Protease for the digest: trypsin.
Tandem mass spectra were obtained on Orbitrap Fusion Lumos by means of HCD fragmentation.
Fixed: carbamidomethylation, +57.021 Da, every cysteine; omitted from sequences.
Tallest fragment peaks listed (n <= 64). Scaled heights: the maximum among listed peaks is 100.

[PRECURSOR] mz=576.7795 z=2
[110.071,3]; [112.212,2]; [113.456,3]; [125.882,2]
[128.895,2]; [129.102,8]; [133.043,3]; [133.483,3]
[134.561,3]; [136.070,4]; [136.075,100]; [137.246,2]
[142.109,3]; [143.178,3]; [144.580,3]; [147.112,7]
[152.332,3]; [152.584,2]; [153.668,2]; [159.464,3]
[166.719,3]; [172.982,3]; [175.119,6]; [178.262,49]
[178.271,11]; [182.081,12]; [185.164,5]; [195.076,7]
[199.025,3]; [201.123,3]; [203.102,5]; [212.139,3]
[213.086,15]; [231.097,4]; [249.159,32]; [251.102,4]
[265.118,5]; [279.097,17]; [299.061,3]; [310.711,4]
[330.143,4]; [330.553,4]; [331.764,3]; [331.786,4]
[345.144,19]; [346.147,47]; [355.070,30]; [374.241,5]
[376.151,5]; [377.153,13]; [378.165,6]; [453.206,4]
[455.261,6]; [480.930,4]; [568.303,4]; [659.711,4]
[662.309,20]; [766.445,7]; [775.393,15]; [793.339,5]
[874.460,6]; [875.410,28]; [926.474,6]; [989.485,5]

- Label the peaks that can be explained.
  147.112	y1 +K
662.309	y6
775.393	y7 +L
874.460	y8 +V
989.485	y9 +D
279.097	b2 +YD
378.165	b3 +V
129.102	y1-H2O
251.102	a2
136.075	immonium Y

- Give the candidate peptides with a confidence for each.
  YDVLSGNQEK
Match probability: 99%

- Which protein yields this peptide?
  Synaptic vesicle 2-related protein (SVOP, A0A096MNK0, Papio anubis), residues 264 to 273.

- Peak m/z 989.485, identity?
  The signal at m/z 989.485 is annotated y9: the last 9 residues (DVLSGNQEK), charge 1+.